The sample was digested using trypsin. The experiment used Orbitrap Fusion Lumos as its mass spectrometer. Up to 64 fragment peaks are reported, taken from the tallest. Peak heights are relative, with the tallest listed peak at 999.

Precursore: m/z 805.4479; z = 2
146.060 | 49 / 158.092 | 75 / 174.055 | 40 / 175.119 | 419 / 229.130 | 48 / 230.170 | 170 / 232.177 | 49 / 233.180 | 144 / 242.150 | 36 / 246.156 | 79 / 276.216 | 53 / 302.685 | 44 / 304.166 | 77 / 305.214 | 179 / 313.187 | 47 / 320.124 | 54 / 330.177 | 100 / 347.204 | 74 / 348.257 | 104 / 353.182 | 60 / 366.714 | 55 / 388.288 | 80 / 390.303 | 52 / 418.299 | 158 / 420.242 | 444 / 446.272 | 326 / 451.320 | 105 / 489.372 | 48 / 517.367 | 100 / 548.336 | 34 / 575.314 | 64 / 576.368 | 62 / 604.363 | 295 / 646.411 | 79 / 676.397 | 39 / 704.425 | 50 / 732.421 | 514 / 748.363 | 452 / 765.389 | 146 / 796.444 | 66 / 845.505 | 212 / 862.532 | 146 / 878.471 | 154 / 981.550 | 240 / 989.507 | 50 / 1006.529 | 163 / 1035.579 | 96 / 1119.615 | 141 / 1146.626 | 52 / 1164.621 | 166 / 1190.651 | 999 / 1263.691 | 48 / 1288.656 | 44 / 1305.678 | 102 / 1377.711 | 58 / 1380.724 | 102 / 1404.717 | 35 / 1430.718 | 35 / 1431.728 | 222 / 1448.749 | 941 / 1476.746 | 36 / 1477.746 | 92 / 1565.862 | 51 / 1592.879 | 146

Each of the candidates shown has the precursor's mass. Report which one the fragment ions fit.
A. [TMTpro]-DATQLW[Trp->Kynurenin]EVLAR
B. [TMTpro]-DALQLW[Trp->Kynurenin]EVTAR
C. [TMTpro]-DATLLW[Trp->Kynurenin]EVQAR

Candidate B.

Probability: 90%
Interpreted peaks: 175.119 = y1, 246.156 = y2, 347.204 = y3, 446.272 = y4, 575.314 = y5, 765.389 = y6, 878.471 = y7, 1006.529 = y8, 1119.615 = y9, 1190.651 = y10, 420.242 = b1, 604.363 = b3, 732.421 = b4, 845.505 = b5, 1035.579 = b6, 1164.621 = b7, 1263.691 = b8, 158.092 = y1-NH3, 229.130 = y2-NH3, 330.177 = y3-NH3, 748.363 = y6-NH3, 989.507 = y8-NH3, 576.368 = a3, 704.425 = a4, 796.444 = parent-H2O++, 242.150 = internal LQ, 304.166 = internal LW[Trp->Kynurenin], 313.187 = internal ALQ, 320.124 = internal W[Trp->Kynurenin]E, 305.214 = tag ion